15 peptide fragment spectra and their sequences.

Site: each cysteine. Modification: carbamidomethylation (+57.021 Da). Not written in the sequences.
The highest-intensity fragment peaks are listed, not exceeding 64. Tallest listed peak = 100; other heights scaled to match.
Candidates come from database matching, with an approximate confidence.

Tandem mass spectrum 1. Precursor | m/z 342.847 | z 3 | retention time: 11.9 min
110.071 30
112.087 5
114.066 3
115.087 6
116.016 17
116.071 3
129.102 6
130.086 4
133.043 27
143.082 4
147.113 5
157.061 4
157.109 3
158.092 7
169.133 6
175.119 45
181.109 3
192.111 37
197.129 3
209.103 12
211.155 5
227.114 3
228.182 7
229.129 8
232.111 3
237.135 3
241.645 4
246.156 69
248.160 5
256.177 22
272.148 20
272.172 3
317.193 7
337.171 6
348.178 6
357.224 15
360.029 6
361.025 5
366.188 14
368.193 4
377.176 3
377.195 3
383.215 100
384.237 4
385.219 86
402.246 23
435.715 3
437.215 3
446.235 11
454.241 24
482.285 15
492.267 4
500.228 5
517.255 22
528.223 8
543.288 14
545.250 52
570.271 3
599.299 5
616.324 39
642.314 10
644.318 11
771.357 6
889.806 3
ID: RVECVHAR (0.99)
PTMs: only the fixed ones | Explained intensity: 75% | Cleavages seen: 7 of 7
Ions assigned: 383.215 [y3], 385.219 [b3], 246.156 [y2], 545.250 [b4], 175.119 [y1], 616.324 [a5], 192.111 [y3^2+], 110.071 [imm H], 133.043 [imm C(cam)], 256.177 [b2], 517.255 [a4], 357.224 [a3], 482.285 [y4], 366.188 [y3-NH3], 209.103 [int(HA)], 644.318 [b5], 642.314 [y5], 229.129 [y2-NH3], 528.223 [b4-NH3], 228.182 [a2], 158.092 [y1-NH3], 337.171 [prec-NH3^3+], 771.357 [y6], 112.087 [imm R-NH3], 368.193 [b3-NH3], 241.645 [y4^2+], 377.176 [y6-H2O^2+], 237.135 [int(VH)], 157.109 [y1-H2O], 181.109 [int(HA-CO)], 435.715 [y7^2+]

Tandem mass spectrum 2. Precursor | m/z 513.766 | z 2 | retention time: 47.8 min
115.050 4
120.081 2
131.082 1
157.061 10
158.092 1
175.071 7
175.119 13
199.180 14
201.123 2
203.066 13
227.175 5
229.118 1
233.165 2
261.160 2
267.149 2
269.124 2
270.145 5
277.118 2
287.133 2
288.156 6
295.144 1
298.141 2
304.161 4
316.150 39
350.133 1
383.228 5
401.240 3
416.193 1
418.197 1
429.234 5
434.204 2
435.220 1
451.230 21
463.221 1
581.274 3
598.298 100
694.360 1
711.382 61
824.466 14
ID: SDIIFFQ[Deamidated]R (0.99)
PTMs: deamidation on Q7 | Explained intensity: 91% | Cleavages seen: 6 of 7
Ions assigned: 598.298 [y4], 711.382 [y5], 316.150 [b3], 451.230 [y3], 199.180 [int(II-CO)], 824.466 [y6], 203.066 [b2], 175.119 [y1], 175.071 [a2], 288.156 [a3], 227.175 [int(II)], 429.234 [b4], 304.161 [y2], 581.274 [y4-NH3], 401.240 [a4], 434.204 [y3-NH3], 120.081 [imm F], 298.141 [b3-H2O], 277.118 [int(FQ[Deamidated])], 287.133 [y2-NH3], 261.160 [int(IF)], 201.123 [int(DI-CO)], 233.165 [int(IF-CO)], 267.149 [int(FF-CO)], 694.360 [y5-NH3], 295.144 [int(FF)], 158.092 [y1-NH3], 229.118 [int(DI)]

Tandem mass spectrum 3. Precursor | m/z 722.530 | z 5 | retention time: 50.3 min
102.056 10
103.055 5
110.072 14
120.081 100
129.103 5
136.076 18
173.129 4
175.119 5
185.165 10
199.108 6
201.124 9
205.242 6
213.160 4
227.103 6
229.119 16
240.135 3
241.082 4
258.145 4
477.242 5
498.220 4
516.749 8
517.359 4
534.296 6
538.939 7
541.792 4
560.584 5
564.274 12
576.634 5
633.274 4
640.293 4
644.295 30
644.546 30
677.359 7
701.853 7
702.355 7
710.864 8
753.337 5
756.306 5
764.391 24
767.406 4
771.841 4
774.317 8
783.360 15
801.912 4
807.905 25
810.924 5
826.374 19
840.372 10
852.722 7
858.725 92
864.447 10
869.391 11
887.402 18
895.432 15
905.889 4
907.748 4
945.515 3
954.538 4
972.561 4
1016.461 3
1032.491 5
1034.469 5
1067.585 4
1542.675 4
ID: EKEEEELFPESERPEMLSEQEHMSISGSSAR as its M+1 isotope (0.90)
PTMs: none | Explained intensity: 60% | Cleavages seen: 14 of 30
Ions assigned: 120.081 [imm F], 858.725 [y23^3+], 764.391 [y8], 826.374 [y22^3+], 887.402 [b7], 783.360 [y21^3+], 895.432 [y9], 110.072 [imm H], 564.274 [y6], 869.391 [b7-H2O], 102.056 [a1], 201.124 [int(LS)], 516.749 [y10^2+], 774.317 [b6], 677.359 [y7], 227.103 [int(PE)], 199.108 [int(PE-CO)], 1032.491 [y10], 1034.469 [b8], 756.306 [b6-H2O], 477.242 [y5], 175.119 [y1], 753.337 [y14^2+], 907.748 [y24^3+], 173.129 [int(LS-CO)], 258.145 [b2], 498.220 [b4-H2O], 240.135 [b2-H2O], 1016.461 [b8-H2O]

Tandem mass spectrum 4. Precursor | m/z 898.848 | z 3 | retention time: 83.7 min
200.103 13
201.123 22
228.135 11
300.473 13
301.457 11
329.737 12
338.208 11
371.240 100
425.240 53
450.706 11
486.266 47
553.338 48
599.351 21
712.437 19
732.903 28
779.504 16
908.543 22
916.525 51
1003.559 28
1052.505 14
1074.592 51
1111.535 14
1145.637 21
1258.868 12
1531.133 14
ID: QLLSPGTALILLEAQAASGFLLDPVR as its M+1 isotope (0.90)
PTMs: none | Explained intensity: 73% | Cleavages seen: 8 of 25
Ions assigned: 371.240 [y3], 425.240 [b4-NH3], 916.525 [y8], 1074.592 [y10], 553.338 [int(PGTALI)], 486.266 [y4], 1003.559 [y9], 201.123 [int(LS)], 599.351 [y5], 1145.637 [y11], 712.437 [y6], 200.103 [int(AQ)], 338.208 [b3-NH3]

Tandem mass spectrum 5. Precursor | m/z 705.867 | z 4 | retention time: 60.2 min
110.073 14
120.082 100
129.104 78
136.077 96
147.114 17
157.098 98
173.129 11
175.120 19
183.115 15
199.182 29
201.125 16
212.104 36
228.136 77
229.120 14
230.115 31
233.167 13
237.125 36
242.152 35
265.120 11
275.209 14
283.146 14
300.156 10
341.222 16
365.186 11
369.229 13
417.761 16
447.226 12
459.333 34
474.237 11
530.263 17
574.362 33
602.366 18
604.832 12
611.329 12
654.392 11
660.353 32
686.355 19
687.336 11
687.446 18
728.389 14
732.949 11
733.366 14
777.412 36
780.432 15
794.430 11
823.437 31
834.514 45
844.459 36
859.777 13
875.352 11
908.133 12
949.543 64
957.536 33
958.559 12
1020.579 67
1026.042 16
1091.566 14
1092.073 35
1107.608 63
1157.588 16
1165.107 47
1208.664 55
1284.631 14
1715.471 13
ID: VGATYFMTYHTVLQTSADFIDALKK (0.99)
PTMs: none | Explained intensity: 73% | Cleavages seen: 15 of 24
Ions assigned: 120.082 [imm F], 157.098 [b2], 136.077 [imm Y], 129.104 [a2], 228.136 [b3], 1020.579 [y9], 949.543 [y8], 1107.608 [y10], 1208.664 [y11], 1165.107 [y20^2+], 834.514 [y7], 212.104 [int(QT-H2O)], 237.125 [int(TY-CO)], 1092.073 [y19^2+ isotope], 242.152 [int(LQ)], 459.333 [y4], 574.362 [y5], 660.353 [y12-NH3^2+], 230.115 [int(QT)], 687.446 [y6], 147.114 [y1], 201.125 [int(TV)], 1026.042 [y18^2+], 341.222 [int(VLQ)], 417.761 [y7^2+], 183.115 [int(TV-H2O)], 1091.566 [y19^2+], 110.073 [imm H], 229.120 [int(ID)], 275.209 [y2], 604.832 [y11^2+], 447.226 [int(ADFI)], 265.120 [int(TY)], 474.237 [b5-H2O], 173.129 [int(TV-CO)], 300.156 [int(IDA)]

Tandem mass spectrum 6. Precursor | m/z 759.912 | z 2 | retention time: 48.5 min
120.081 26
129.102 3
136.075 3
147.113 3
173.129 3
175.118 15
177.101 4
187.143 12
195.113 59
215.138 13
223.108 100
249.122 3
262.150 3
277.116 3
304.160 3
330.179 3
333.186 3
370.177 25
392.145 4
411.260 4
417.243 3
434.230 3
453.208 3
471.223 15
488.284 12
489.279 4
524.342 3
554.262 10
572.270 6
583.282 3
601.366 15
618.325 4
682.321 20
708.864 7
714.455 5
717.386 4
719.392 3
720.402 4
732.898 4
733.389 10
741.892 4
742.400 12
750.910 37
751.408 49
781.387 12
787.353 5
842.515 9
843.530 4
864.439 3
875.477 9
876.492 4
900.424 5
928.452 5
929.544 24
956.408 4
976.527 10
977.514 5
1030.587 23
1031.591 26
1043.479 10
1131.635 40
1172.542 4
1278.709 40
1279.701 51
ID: [Acetyl]-TPFTTSQLLALER (0.99)
PTMs: acetylation on the N-terminus | Explained intensity: 64% | Cleavages seen: 11 of 12
Ions assigned: 223.108 [b2-H2O], 1279.701 [y11 isotope], 751.408 [prec-NH3^2+], 1131.635 [y10], 1278.709 [y11], 750.910 [prec-H2O^2+], 1031.591 [y9 isotope], 120.081 [imm F], 370.177 [b3-H2O], 929.544 [y8], 1030.587 [y9], 175.118 [y1], 471.223 [b4-H2O], 601.366 [y5], 488.284 [y4], 842.515 [y7], 572.270 [b5-H2O], 714.455 [y6], 787.353 [b7-H2O], 304.160 [y2], 417.243 [y3], 249.122 [int(FT)]

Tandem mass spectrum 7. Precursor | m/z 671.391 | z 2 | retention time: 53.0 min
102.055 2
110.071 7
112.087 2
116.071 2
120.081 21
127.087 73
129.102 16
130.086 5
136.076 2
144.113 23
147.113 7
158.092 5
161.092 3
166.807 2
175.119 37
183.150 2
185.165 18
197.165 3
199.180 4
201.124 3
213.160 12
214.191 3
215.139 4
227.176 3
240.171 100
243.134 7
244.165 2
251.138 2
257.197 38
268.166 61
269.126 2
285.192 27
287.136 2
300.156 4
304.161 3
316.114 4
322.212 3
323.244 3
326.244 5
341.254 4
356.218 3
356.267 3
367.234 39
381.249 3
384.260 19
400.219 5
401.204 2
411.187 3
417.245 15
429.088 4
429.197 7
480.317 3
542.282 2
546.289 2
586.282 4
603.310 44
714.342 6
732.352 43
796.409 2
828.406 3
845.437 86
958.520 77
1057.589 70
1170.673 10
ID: [Carbamyl]-KLVILEGELER (0.99)
PTMs: carbamylation on the N-terminus | Explained intensity: 71% | Cleavages seen: 10 of 10
Ions assigned: 845.437 [y7], 958.520 [y8], 1057.589 [y9], 268.166 [b2-NH3], 603.310 [y5], 732.352 [y6], 367.234 [b3-NH3], 257.197 [a2], 175.119 [y1], 285.192 [b2], 144.113 [a1], 384.260 [b3], 185.165 [int(LV-CO)], 417.245 [y3], 213.160 [int(LV)], 1170.673 [y10], 429.197 [int(LEGE)], 243.134 [int(LE)], 714.342 [y6-H2O], 158.092 [y1-NH3], 326.244 [int(LVI)], 400.219 [y3-NH3], 316.114 [int(EGE)], 300.156 [int(LEG)], 586.282 [y5-NH3], 199.180 [int(IL-CO)], 215.139 [int(LE-CO)], 828.406 [y7-NH3], 227.176 [int(IL)], 356.267 [a3], 304.161 [y2], 480.317 [b4-NH3], 356.218 [int(ILE)], 287.136 [y2-NH3], 112.087 [imm R-NH3], 546.289 [y4], 102.055 [imm E]

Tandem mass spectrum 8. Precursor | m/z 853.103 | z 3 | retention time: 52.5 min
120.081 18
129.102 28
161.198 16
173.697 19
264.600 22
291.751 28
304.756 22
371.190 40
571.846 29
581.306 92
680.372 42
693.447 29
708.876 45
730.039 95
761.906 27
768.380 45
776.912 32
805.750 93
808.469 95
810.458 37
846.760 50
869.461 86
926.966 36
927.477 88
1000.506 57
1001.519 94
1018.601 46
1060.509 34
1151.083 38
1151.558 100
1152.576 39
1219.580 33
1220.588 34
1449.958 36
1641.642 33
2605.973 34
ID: AAIDWFDGKEFSGNPIKVSFATR as its M+1 isotope (0.90)
PTMs: none | Explained intensity: 37% | Cleavages seen: 10 of 22
Ions assigned: 808.469 [y7], 581.306 [y5], 869.461 [y16^2+], 1000.506 [y18^2+], 846.760 [prec-H2O^3+], 1018.601 [y9], 680.372 [y6], 371.190 [b4], 1151.083 [y20^2+], 926.966 [y17^2+], 776.912 [y14^2+], 120.081 [imm F]

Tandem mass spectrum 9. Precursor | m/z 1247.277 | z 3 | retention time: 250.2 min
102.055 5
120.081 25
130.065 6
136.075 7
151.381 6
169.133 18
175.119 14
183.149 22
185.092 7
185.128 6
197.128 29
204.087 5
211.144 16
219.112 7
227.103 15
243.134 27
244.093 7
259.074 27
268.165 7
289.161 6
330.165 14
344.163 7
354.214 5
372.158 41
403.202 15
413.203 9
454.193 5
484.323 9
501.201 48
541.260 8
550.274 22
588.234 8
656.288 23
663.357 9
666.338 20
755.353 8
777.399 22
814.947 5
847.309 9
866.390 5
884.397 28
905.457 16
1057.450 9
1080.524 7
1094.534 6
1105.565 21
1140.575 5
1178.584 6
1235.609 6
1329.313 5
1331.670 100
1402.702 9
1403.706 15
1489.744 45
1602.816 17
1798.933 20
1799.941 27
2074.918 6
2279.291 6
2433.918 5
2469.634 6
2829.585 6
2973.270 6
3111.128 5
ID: QMLESSGDPLPLSDQDVEPVLSAPESLQNLFNNR (0.90)
PTMs: none | Explained intensity: 50% | Cleavages seen: 13 of 33
Ions assigned: 1331.670 [y11], 1489.744 [y13], 1799.941 [y16 isotope], 120.081 [imm F], 656.288 [int(PLSDQD)], 550.274 [y4], 777.399 [y6], 1105.565 [y9], 666.338 [y11^2+], 1798.933 [y16], 1602.816 [y14], 905.457 [y7], 403.202 [y3], 1403.706 [y12 isotope], 330.165 [int(LES)], 175.119 [y1], 663.357 [y5], 1402.702 [y12], 413.203 [int(PLSD)], 541.260 [int(PLSDQ)], 289.161 [y2], 102.055 [imm E]

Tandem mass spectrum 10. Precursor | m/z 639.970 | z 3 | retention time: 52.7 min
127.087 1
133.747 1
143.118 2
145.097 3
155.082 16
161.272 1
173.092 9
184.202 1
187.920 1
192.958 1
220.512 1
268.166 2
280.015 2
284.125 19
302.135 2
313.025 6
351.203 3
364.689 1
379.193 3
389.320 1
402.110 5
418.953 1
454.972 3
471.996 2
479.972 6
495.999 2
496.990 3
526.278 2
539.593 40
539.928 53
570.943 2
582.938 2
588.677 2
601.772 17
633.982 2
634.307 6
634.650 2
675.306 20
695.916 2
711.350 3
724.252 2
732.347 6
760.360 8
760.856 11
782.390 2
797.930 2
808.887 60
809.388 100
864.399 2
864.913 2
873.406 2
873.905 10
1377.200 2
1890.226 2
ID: ATEPGLFSM[Oxidation]WAHNGEVR (0.90)
PTMs: oxidation on M9 | Explained intensity: 80% | Cleavages seen: 7 of 16
Ions assigned: 809.388 [y14^2+ isotope], 808.887 [y14^2+], 539.928 [y14^3+ isotope], 539.593 [y14^3+], 675.306 [y11^2+], 284.125 [b3-H2O], 601.772 [y10^2+], 155.082 [b2-H2O], 760.856 [y13^2+ isotope], 173.092 [b2], 760.360 [y13^2+], 711.350 [y6], 145.097 [a2], 864.399 [y15-H2O^2+], 782.390 [y7], 873.406 [y15^2+], 268.166 [int(PGL)], 302.135 [b3]

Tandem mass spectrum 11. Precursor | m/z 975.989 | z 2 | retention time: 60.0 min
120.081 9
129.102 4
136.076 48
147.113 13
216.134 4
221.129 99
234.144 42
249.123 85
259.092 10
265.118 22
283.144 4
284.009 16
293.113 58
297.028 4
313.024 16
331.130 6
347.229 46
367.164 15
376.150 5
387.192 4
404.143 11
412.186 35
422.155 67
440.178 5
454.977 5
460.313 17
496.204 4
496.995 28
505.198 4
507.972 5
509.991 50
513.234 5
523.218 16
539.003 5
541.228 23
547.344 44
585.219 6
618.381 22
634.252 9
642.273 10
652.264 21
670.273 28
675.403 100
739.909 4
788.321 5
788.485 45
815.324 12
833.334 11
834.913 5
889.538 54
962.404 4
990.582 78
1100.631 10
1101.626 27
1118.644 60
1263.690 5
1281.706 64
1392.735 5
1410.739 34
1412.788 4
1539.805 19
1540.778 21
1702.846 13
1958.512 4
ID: TFYEEYQTTLGASILSK (0.99)
PTMs: none | Explained intensity: 82% | Cleavages seen: 15 of 16
Ions assigned: 675.403 [y7], 221.129 [a2], 249.123 [b2], 990.582 [y10], 422.155 [int(YEE)], 1281.706 [y12], 1118.644 [y11], 293.113 [int(YE)], 889.538 [y9], 136.076 [imm Y], 347.229 [y3], 788.485 [y8], 547.344 [y5], 234.144 [y2], 412.186 [b3], 1410.739 [y13], 670.273 [b5], 541.228 [b4], 265.118 [int(YE-CO)], 618.381 [y6], 652.264 [b5-H2O], 460.313 [y4], 523.218 [b4-H2O], 1702.846 [y15], 147.113 [y1], 815.324 [b6-H2O], 833.334 [b6], 404.143 [int(YEE-H2O)], 259.092 [int(EE)], 1100.631 [y11-H2O], 642.273 [a5], 120.081 [imm F], 585.219 [int(YEEY)], 1263.690 [y12-H2O], 1392.735 [y13-H2O], 440.178 [int(FYE)], 513.234 [a4], 216.134 [y2-H2O], 129.102 [y1-H2O]

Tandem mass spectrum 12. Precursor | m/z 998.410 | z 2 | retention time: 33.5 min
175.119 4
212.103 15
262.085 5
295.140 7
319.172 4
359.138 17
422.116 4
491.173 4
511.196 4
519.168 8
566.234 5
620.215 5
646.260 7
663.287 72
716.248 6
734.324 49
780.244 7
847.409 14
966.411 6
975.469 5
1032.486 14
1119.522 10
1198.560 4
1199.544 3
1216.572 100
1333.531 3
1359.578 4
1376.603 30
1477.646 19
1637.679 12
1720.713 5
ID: PNM[Oxidation]CTCPSGQIAPSCGSR (0.99)
PTMs: oxidation on M3 | Explained intensity: 99% | Cleavages seen: 14 of 17
Ions assigned: 1216.572 [y12], 663.287 [y6], 734.324 [y7], 1376.603 [y13], 1477.646 [y14], 359.138 [b3], 212.103 [b2], 1032.486 [y10], 847.409 [y8], 1637.679 [y15], 1119.522 [y11], 519.168 [b4], 295.140 [b3-CH4SO], 646.260 [y6-NH3], 780.244 [b6], 966.411 [prec-CH4SO^2+], 716.248 [b6-CH4SO], 620.215 [b5], 1720.713 [y16-CH4SO], 262.085 [int(NM[Oxidation])], 975.469 [y9], 566.234 [y5], 491.173 [a4], 319.172 [y3], 175.119 [y1], 422.116 [int(NM[Oxidation]C)], 1198.560 [y12-H2O], 1359.578 [y13-NH3], 1333.531 [b12], 1199.544 [y12-NH3]

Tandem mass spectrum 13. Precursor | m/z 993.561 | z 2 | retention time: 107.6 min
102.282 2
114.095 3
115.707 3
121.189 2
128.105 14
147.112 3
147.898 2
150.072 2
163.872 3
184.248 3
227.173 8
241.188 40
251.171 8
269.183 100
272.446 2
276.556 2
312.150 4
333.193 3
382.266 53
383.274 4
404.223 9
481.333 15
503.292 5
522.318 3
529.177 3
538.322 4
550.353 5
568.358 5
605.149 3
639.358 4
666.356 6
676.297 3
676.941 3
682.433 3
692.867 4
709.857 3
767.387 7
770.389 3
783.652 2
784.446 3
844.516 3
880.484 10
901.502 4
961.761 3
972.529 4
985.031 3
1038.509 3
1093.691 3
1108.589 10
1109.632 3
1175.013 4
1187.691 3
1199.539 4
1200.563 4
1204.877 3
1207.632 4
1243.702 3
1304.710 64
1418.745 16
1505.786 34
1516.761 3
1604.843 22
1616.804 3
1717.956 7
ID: [Acetyl]-LLIVSNPVDILTYVAWK (0.90) or [Acetyl]-LIIVSNPVDILTYVAWK (0.10)
The sequence fits with Ile and with Leu.
PTMs: acetylation on the N-terminus | Explained intensity: 76% | Cleavages seen: 12 of 16
Ions assigned (top candidate): 269.183 [b2], 1304.710 [y11], 382.266 [b3], 241.188 [a2], 1505.786 [y13], 1604.843 [y14], 1418.745 [y12], 481.333 [b4], 128.105 [a1], 1108.589 [y9], 880.484 [y7], 404.223 [y3], 251.171 [b2-H2O], 227.173 [int(LI)], 666.356 [y5], 503.292 [y4], 568.358 [b5], 550.353 [b5-H2O], 312.150 [int(PVD)], 147.112 [y1], 333.193 [y2]

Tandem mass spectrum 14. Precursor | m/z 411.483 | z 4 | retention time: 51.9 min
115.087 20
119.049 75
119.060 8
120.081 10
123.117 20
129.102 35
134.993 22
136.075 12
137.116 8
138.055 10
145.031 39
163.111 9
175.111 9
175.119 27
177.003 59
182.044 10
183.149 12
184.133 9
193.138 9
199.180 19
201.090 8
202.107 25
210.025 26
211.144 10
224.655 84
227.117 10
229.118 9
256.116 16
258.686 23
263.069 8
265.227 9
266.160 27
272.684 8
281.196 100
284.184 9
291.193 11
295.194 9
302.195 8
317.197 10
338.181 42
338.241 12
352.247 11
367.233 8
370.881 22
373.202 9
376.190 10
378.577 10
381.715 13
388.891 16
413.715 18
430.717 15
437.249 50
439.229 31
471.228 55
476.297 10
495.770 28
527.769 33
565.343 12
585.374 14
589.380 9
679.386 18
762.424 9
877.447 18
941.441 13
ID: HKPLLIDM[Oxidation]NKVYR (0.99)
PTMs: oxidation on M8 | Explained intensity: 33% | Cleavages seen: 10 of 12
Ions assigned: 471.228 [y7^2+], 437.249 [y3], 338.181 [y2], 527.769 [y8^2+], 439.229 [y7-CH4SO^2+], 495.770 [y8-CH4SO^2+], 175.119 [y1], 266.160 [b2], 413.715 [y6^2+], 877.447 [y7-CH4SO], 679.386 [y5], 941.441 [y7], 381.715 [y6-CH4SO^2+], 136.075 [imm Y], 565.343 [y4], 476.297 [b4], 762.424 [y6-CH4SO], 589.380 [b5], 295.194 [b5^2+]

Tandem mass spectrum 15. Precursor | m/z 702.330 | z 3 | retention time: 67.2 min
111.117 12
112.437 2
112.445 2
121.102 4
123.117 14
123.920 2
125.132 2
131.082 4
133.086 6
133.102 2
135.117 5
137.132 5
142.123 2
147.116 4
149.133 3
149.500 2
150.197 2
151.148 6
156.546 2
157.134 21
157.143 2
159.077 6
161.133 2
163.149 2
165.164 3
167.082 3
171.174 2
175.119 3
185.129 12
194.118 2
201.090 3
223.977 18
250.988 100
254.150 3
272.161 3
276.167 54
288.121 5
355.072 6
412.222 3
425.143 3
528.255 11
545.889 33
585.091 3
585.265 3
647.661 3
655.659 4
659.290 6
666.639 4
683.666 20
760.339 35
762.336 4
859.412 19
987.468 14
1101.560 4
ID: LASAEMQGSELQVTMHDTR as its M+1 isotope (0.85) or LASAEMQ[Deamidated]GSELQVTMHDTR (0.05)
The extra dalton could be deamidation or an isotope peak.
PTMs: none | Explained intensity: 38% | Cleavages seen: 9 of 18
Ions assigned (top candidate): 276.167 [y2], 760.339 [y6], 157.134 [a2], 859.412 [y7], 987.468 [y8], 185.129 [b2], 528.255 [y4], 659.290 [y5], 288.121 [int(SAE)], 585.265 [b6-H2O], 254.150 [b3-H2O], 272.161 [b3], 175.119 [y1]

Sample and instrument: The sample was taken from Homo sapiens. enzyme=trypsin. Fragmentation = HCD.